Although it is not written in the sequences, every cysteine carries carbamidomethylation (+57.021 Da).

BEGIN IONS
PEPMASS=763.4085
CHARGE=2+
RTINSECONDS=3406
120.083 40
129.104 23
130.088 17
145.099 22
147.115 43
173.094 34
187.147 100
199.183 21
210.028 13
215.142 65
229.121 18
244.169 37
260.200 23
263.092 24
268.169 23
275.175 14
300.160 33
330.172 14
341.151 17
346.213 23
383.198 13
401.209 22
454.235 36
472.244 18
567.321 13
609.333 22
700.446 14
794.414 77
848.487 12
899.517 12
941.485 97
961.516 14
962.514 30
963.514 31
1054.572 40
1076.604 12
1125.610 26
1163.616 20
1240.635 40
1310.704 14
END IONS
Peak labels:
147.115 → y1 +K
260.200 → y2 +L
609.333 → y5 +GYE
794.414 → y7 +GQ
941.485 → y8 +F
1054.572 → y9 +L
1125.610 → y10 +A
1240.635 → y11 +D
173.094 → b2 +AT
401.209 → b4 +ID
472.244 → b5 +A
129.104 → y1-H2O
130.088 → y1-NH3
268.169 → b3-H2O
383.198 → b4-H2O
454.235 → b5-H2O
567.321 → b6-H2O
145.099 → a2
187.147 → internal TI-CO
215.142 → internal TI
229.121 → internal ID
300.160 → internal IDA
330.172 → internal TID
120.083 → Imm-F
Putative IDs:
1. ATIDALFGQGYELK, probability 99%
Mass error: +13.1 ppm
Explained intensity: 74%
Cleavages seen: 9 of 13
Protein match: Phosphate propanoyltransferase (eutD, A0AAW9JYQ1)
Residues: 37-50
Species: Carnobacterium maltaromaticum

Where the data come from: Protease used: trypsin. MS2 spectra: HCD, acquired on Q Exactive HF-X.